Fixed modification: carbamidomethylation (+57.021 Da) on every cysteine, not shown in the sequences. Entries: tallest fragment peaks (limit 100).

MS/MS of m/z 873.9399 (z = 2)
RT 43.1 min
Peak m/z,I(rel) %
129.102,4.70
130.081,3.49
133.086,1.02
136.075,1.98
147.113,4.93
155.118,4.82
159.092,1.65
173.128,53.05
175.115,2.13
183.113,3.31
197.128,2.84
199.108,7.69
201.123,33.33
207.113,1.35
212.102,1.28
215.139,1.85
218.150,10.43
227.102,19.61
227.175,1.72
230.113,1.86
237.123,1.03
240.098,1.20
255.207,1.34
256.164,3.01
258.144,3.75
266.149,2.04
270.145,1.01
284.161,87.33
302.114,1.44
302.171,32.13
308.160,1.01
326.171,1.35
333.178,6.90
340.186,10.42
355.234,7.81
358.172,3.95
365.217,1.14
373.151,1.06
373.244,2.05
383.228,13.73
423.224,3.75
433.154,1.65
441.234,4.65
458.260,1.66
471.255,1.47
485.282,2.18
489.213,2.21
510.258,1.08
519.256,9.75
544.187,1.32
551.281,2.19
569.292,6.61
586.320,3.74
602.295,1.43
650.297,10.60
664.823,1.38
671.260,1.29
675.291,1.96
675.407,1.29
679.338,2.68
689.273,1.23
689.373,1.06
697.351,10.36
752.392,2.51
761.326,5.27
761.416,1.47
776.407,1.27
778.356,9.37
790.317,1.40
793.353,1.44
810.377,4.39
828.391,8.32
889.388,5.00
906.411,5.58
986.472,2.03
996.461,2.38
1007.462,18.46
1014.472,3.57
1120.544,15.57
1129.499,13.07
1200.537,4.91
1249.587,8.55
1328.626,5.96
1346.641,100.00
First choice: SLTVPELTQQMWDAK (near certain)
Mods: none
Calculated monoisotopic mass: 1745.8658 Da
Error: -0.3 ppm
Matched intensity: 82%
Bonds covered: 13 of 14
Order not shown by the fragments: S1-L2
Marked peaks: 129.102 is y1-H2O, 147.113 is y1, 159.092 is immonium W, 173.128 is a2, 183.113 is b2-H2O, 197.128 is internal VP, 199.108 is internal PE-CO, 201.123 is b2, 212.102 is internal TQ-H2O, 215.139 is internal LT, 218.150 is y2, 227.102 is internal PE, 230.113 is internal TQ, 284.161 is b3-H2O, 302.114 is internal WD, 302.171 is b3, 308.160 is internal VPE-H2O, 326.171 is internal VPE, 333.178 is y3, 340.186 is internal PEL, 358.172 is internal TQQ, 373.151 is internal WDA, 383.228 is b4-H2O, 433.154 is internal MWD, 441.234 is internal PELT, 471.255 is internal LTQQ, 489.213 is internal TQQM, 519.256 is y4, 569.292 is internal PELTQ, 650.297 is y5, 664.823 is y11-H2O²⁺, 697.351 is internal PELTQQ, 761.326 is y6-NH3, 778.356 is y6, 889.388 is y7-NH3, 906.411 is y7, 1007.462 is y8, 1120.544 is y9, 1249.587 is y10, 1328.626 is y11-H2O, 1346.641 is y11

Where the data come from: Sample conditions: organism: Physcomitrella patens. Digestion enzyme: trypsin. The instrument in this experiment was Q Exactive.